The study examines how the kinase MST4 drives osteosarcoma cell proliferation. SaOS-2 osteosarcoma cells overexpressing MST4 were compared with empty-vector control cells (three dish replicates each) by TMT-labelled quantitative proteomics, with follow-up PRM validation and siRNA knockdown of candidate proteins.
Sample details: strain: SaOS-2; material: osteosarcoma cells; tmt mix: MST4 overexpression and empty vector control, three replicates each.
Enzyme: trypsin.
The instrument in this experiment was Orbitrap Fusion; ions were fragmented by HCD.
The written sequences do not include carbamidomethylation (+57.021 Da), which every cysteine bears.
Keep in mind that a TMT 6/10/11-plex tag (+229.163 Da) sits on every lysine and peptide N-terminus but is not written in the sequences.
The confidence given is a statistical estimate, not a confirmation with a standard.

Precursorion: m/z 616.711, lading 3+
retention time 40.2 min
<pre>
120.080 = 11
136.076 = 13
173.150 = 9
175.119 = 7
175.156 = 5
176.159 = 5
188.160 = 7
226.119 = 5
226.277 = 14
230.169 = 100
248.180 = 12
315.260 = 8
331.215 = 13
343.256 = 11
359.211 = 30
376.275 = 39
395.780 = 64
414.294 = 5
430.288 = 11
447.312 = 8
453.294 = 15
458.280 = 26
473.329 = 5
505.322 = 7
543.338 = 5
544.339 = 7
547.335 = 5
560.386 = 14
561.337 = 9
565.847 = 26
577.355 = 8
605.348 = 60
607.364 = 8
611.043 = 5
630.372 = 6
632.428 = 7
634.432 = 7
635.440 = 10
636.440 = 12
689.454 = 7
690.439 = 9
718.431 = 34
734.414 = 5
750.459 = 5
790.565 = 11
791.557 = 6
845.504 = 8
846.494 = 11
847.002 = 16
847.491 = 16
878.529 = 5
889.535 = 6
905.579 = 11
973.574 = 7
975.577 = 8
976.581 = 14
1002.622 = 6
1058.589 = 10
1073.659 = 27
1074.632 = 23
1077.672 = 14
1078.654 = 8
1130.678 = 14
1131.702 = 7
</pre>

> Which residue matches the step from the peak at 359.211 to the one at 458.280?
They sit 99.069 apart, and that matches valine (V) (residue mass 99.068).

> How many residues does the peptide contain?
The peptide is 10 residues long.

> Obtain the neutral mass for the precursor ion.
1847.111 Da; that is (m/z − 1.00728) times 3.

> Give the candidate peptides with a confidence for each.
* EVFIPQDGKK: confident

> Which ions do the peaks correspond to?
120.080 F immonium | 226.119 internal-PQ | 230.169 tag ion | 331.215 a1 | 359.211 b1 | 376.275 y1 | 395.780 y3++ | 430.288 a2 | 453.294 y4++ | 458.280 b2 | 565.847 y6++ | 577.355 a3 | 605.348 b3 | 690.439 a4 | 718.431 b4 | 905.579 y4